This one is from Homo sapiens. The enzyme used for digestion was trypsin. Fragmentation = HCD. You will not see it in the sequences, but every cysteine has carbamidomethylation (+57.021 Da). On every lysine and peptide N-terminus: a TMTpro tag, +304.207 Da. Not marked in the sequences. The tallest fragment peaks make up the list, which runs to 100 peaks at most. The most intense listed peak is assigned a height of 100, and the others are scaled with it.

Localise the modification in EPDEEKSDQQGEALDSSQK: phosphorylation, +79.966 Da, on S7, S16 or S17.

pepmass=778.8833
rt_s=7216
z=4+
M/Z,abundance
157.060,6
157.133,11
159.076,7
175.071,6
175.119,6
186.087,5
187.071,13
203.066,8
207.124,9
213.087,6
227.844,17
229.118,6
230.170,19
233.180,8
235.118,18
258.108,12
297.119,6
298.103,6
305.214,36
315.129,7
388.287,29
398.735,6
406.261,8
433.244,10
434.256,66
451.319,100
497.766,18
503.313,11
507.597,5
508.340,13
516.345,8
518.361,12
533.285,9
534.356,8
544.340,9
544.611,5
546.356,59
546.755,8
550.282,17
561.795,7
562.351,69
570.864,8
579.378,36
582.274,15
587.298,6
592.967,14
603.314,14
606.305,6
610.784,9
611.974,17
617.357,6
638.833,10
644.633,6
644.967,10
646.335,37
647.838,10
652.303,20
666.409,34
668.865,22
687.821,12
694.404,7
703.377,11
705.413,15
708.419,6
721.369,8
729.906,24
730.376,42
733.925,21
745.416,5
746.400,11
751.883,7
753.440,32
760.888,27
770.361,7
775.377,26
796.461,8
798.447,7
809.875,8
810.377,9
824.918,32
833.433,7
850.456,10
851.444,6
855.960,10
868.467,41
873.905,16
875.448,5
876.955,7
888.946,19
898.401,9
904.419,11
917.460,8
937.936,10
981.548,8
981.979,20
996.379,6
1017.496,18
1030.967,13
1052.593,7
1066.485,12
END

For y4 at 753.440, y5 at 868.467 and b9²⁺ at 873.905, S7 gives a match and placement on S16 gives none. The signal assigned to y3 at 666.409, y4 at 753.440 and y5 at 868.467 is compatible with S7 and not with S17. S7 is the modified position, so the peptide reads EPDEEKS(ph)DQQGEALDSSQK.

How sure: 0.99
Matched peaks:
- 451.319: y1
- 562.351: y2-NH3
- 434.256: b1
- 868.467: y5
- 646.335: b3
- 305.214: whole tag
- 579.378: y2
- 666.409: y3
- 753.440: y4
- 824.918: b9-H3PO4²⁺
- 760.888: b8-H3PO4²⁺
- 775.377: b4
- 668.865: b6²⁺
- 981.979: b12-H3PO4²⁺
- 888.946: b10-H3PO4²⁺
- 1017.496: b13-H3PO4²⁺
- 873.905: b9²⁺
- 1030.967: b12²⁺
- 187.071: internal GE
- 258.108: internal GEA
- 1066.485: b13²⁺
- 904.419: b5
- 703.377: b7-H3PO4²⁺
- 503.313: a2
- 937.936: b10²⁺
- 850.456: y5-H2O
- 810.377: b8²⁺ isotope
- 203.066: internal DS
- 406.261: a1
- 981.548: y6
- 809.875: b8²⁺
- 917.460: b11-H3PO4²⁺
- 315.129: internal QGE
- 159.076: internal GE-CO
- 1052.593: y7
- 213.087: internal PD
- 851.444: y5-NH3
- 157.060: internal SS-H2O
- 175.071: internal SS
- 229.118: internal LD
- 297.119: internal QGE-H2O
- 186.087: internal QG